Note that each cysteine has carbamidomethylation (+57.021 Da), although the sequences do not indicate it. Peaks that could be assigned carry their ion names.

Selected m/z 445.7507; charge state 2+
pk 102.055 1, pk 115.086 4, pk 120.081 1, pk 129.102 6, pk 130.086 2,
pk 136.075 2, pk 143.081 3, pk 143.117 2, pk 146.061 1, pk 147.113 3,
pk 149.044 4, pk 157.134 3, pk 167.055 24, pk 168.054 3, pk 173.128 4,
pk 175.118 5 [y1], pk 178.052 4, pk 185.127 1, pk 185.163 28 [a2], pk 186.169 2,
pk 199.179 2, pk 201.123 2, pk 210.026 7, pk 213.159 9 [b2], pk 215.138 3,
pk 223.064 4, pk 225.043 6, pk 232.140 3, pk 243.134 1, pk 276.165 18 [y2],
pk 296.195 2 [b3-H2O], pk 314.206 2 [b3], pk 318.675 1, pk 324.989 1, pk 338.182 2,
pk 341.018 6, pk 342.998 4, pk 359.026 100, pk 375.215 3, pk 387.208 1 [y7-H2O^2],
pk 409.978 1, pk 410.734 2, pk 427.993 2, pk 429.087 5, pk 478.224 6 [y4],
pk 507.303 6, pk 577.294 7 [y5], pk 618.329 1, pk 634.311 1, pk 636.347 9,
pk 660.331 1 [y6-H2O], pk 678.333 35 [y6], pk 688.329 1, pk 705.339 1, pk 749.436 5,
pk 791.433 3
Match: VITVSDTR
Chance of being right: 99%
Modified residues: none; Molecular formula: C37H67N11O14; Monoisotopic mass: 889.4869 Da; Protein match: Molybdenum cofactor biosynthesis protein B (moaB, O34457); Measured neutral mass: 889.487 Da

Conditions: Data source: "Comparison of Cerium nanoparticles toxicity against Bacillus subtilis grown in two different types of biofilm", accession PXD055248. Organism of origin: Bacillus subtilis. The sample: strain: NCIB3610. Cleaved with trypsin. Instrument: Q Exactive.